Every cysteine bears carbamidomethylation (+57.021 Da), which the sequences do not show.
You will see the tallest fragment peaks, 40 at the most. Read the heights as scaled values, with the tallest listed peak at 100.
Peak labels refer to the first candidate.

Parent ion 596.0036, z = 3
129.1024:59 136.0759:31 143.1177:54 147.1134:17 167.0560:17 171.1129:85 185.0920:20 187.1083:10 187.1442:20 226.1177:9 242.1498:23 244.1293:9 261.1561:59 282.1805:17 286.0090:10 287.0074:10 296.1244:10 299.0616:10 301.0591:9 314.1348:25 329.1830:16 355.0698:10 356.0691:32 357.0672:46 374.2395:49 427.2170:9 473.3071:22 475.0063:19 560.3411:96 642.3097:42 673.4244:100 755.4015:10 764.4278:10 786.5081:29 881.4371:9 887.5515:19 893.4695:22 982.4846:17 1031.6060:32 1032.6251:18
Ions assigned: 147.11 y1, 261.16 y2, 374.24 y3, 473.31 y4, 560.34 y5, 673.42 y6, 786.51 y7, 887.55 y8, 1031.61 y10, 171.11 b2, 242.15 b3, 329.18 b4, 642.31 b7, 129.10 y1-H2O, 244.13 y2-NH3, 881.44 b10-H2O, 982.48 b11-H2O, 143.12 a2, 185.09 SP internal, 187.11 SV internal, 296.12 PSE-H2O internal, 314.13 PSE internal, 427.22 PSEL internal
Rank 1: VAASPSELGSTLLSVLNK (99%)
Modifications: none
Theoretical neutral mass: 1784.9884 Da
Mass error: +0.3 ppm
Explained intensity: 73%
Bond coverage: 13 of 17

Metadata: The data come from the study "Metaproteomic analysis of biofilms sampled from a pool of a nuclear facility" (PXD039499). Recorded for this sample: organism: biofilm bacterial community (Sphingomonas, Caulobacter, Acidovorax); material: biofilm scraped from pool wall; setting: storage pool for radioactive materials in a nuclear facility. The protease here was trypsin. The data come from Q Exactive HF.